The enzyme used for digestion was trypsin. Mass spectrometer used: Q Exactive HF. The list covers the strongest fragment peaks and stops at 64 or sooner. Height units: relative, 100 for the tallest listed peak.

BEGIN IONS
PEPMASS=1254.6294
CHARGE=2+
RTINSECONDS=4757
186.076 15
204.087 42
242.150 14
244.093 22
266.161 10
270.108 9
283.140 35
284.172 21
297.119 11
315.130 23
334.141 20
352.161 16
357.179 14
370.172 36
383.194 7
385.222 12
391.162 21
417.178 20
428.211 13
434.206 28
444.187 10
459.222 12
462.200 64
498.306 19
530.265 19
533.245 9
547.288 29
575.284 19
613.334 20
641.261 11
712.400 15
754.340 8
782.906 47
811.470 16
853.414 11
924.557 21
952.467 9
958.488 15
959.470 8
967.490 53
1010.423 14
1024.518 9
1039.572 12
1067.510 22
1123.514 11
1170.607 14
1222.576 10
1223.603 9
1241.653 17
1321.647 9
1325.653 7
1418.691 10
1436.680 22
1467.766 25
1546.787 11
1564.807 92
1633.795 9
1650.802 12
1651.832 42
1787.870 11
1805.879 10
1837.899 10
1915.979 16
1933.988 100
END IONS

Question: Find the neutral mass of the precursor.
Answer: The neutral mass is 2507.244 Da, from (m/z − 1.00728) × 2.

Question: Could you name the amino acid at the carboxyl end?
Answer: Lysine [K].

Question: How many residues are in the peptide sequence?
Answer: The peptide has 24 residues.

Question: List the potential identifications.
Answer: FADGAIPGQSPPEAMDIVVDLTHK (confidence 99%)

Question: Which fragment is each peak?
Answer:
284.172	y2
385.222	y3
498.306	y4
613.334	y5
712.400	y6
811.470	y7
924.557	y8
1039.572	y9
1170.607	y10
1241.653	y11
1467.766	y13
1564.807	y14
782.906	y14^2
1651.832	y15
1933.988	y18
967.490	y18^2
334.141	b3
391.162	b4
462.200	b5
575.284	b6
266.161	y2-H2O
1546.787	y14-H2O
1915.979	y18-H2O
958.488	y18-H2O^2
444.187	b5-H2O
434.206	a5
547.288	a6
242.150	int(GAI)
244.093	int(ADG)
283.140	int(PGQ)
315.130	int(ADGA)
357.179	int(DGAI)
370.172	int(PGQS)
641.261	int(PPEAMD)

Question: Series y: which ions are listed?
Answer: y2, y3, y4, y5, y6, y7, y8, y9, y10, y11, y13, y14, y15 and y18.